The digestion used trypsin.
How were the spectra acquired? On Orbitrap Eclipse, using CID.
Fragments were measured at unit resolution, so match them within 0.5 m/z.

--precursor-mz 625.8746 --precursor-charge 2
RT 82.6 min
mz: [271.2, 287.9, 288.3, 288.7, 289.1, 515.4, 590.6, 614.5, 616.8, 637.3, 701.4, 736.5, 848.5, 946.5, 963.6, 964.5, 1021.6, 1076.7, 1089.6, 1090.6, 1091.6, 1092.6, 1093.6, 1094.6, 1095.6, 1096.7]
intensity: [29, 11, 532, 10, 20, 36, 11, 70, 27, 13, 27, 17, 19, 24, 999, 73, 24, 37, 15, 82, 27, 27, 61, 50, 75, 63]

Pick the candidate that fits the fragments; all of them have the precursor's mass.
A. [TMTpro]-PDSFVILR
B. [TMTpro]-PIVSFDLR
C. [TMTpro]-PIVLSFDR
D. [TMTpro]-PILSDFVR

[TMTpro]-PIVSFDLR, candidate B. b and y ions with a match: 3 for A, 9 for B, 5 for C and 3 for D.

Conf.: confident, 99%
Assignments:
y2-NH3	271.2
y2	288.3
b2	515.4
b3	614.5
precursor-H2O++	616.8
b4	701.4
b5	848.5
b6-NH3	946.5
b6	963.6
b6 M+1	964.5
b7	1076.7